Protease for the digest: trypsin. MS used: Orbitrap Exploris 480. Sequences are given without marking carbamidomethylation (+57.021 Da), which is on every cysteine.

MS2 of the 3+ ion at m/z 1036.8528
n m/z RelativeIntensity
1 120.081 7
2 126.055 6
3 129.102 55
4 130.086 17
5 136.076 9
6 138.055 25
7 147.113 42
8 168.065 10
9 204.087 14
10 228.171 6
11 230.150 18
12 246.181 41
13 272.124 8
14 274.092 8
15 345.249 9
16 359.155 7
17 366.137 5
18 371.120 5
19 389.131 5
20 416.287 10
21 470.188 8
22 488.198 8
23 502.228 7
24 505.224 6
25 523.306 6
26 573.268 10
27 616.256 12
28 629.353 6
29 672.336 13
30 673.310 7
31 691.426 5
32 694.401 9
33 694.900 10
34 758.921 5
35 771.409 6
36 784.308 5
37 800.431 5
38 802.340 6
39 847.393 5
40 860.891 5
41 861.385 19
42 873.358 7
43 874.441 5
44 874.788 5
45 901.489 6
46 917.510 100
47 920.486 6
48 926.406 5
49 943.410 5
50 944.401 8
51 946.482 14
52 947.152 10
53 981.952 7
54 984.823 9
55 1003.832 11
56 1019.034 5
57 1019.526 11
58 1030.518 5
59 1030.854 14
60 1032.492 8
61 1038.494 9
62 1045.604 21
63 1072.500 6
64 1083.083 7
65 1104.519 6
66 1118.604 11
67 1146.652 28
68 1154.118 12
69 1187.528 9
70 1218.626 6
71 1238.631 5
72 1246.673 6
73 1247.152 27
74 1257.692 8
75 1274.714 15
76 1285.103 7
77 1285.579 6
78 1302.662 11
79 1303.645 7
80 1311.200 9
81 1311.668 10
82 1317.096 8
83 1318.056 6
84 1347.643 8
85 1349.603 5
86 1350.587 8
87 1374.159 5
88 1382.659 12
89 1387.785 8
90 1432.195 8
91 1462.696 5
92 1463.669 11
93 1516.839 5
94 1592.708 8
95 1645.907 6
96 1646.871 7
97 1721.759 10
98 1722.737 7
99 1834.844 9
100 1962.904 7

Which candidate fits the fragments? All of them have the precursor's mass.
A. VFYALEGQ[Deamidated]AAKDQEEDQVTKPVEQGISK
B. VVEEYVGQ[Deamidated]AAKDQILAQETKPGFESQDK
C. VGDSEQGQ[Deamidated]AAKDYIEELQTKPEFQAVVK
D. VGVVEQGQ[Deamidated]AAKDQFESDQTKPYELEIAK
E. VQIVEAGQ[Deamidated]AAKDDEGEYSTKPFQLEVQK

The answer is C.

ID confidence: 98%
Peak annotations: {"917.510": "y_8", "129.102": "a_2", "147.113": "y_1", "246.181": "y_2", "1146.652": "y_10", "1247.152": "y_22(2+)", "1045.604": "y_9", "861.385": "b_16(2+)", "230.150": "int TK", "130.086": "y_1-17", "1274.714": "y_11", "946.482": "y_25(3+)", "1030.854": "parent-18(3+)", "672.336": "int PEFQAV", "1382.659": "b_25(2+)", "616.256": "b_6", "1154.118": "y_20(2+)", "1302.662": "y_23-17(2+)", "1118.604": "y_19(2+)", "1003.832": "y_27(3+)", "1463.669": "b_14", "1721.759": "b_16", "416.287": "y_4", "573.268": "int PEFQA", "694.900": "y_12(2+) 13C", "345.249": "y_3", "1834.844": "b_17", "694.401": "y_12(2+)", "984.823": "y_26(3+)", "136.076": "imm. Y", "1187.528": "b_12", "1311.200": "y_23(2+)", "1350.587": "b_13", "1432.195": "b_26(2+)", "1592.708": "b_15", "944.401": "b_10", "470.188": "b_5-18", "1257.692": "y_11-17", "1032.492": "b_19(2+)", "272.124": "b_3", "488.198": "b_5", "1387.785": "y_12", "120.081": "imm. F", "981.952": "b_18(2+)", "1083.083": "y_18(2+)", "873.358": "b_9", "1962.904": "b_18", "502.228": "int PEFQ", "359.155": "b_4", "228.171": "y_2-18", "629.353": "y_11-17(2+)", "1072.500": "b_11", "1645.907": "y_14", "1218.626": "y_21(2+)", "523.306": "y_9(2+)", "389.131": "int GDSE", "758.921": "y_13(2+)", "1238.631": "y_22-17(2+)", "1019.034": "y_17(2+)", "691.426": "y_6", "1516.839": "y_13", "1374.159": "b_25-17(2+)", "784.308": "b_8-18"}